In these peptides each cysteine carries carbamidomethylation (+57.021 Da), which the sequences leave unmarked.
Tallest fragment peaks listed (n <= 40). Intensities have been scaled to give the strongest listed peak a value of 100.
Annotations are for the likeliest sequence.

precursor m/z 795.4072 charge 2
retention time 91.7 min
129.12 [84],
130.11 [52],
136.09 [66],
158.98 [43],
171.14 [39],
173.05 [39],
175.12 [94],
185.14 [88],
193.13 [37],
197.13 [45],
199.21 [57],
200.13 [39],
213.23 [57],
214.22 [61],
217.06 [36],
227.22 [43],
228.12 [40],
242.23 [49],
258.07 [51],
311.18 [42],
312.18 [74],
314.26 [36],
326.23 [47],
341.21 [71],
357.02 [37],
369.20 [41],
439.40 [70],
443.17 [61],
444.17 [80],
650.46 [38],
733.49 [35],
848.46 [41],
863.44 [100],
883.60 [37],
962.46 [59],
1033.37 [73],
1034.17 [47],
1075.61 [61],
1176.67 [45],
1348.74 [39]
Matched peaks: imm(W) (158.98), y1 (175.12), a2 (214.22), b2 (242.23), b3-H2O (311.18), b3-NH3 (312.18), y4 (444.17), y7 (848.46), y8 (962.46), y9 (1075.61), y12 (1348.74)
Leading candidate: QLSADLNFAWPTAR (probable)
Modifications: none | Elemental formula: C72H108N20O21 | Calculated monoisotopic mass: 1588.7998 Da | Explained intensity: 30% | Cleavages seen: 6 of 13 | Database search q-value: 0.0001 | Protein: Propionyl-CoA carboxylase beta chain (MSMEG_6391, A0R616) | Residues: 414-427 | Organism: Mycolicibacterium smegmatis | Neutral mass: 1588.800 Da

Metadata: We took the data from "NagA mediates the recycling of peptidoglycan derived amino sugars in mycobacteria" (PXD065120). The biological material was derived from Mycolicibacterium smegmatis. Experimental condition: material: whole cells; medium: Middlebrook 7H9; time: mid-exponential phase (OD600 0.8); genotype: nagA deletion mutant. Peptides were produced with trypsin as the protease. Data were collected on Orbitrap Fusion. Fragment masses are of low resolution, good to about 0.5 m/z.